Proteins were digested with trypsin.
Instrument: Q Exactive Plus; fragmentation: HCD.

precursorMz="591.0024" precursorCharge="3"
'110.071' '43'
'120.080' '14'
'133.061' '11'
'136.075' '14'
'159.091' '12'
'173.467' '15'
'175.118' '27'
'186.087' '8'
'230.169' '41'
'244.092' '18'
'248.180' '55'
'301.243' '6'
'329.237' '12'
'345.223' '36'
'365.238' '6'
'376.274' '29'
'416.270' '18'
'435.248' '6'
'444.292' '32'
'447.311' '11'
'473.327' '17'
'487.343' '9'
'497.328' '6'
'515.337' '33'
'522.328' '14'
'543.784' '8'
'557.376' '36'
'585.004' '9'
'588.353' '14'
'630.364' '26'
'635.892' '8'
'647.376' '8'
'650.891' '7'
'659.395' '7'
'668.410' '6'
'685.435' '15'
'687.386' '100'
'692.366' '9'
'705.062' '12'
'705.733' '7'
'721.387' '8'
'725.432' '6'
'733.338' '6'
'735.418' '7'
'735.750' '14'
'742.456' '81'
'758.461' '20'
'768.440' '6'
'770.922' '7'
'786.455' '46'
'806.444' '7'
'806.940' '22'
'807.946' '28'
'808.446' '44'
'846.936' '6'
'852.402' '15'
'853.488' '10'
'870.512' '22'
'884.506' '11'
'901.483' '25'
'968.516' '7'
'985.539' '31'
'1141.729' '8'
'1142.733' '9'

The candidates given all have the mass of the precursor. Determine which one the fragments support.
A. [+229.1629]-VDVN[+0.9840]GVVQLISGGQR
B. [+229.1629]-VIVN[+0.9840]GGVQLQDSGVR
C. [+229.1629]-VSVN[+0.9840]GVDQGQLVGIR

Select C ([+229.1629]-VSVN[+0.9840]GVDQGQLVGIR). Matched b and y fragment ions: 2 for A, 2 for B and 15 for C.

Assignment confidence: firm, 99%
Annotation: 175.118: y1, 186.087: internal QG, 230.169: intact tag, 244.092: internal DQ, 301.243: a1, 329.237: b1, 345.223: y3, 416.270: b2, 444.292: y4, 487.343: a3, 497.328: b3-H2O, 515.337: b3, 557.376: y5, 630.364: b4, 659.395: a5, 668.410: y6-NH3, 685.435: y6, 687.386: b5, 725.432: y7-NH3, 742.456: y7, 758.461: a6, 768.440: b6-H2O, 786.455: b6, 853.488: y8-NH3, 870.512: y8, 901.483: b7, 968.516: y9-NH3, 985.539: y9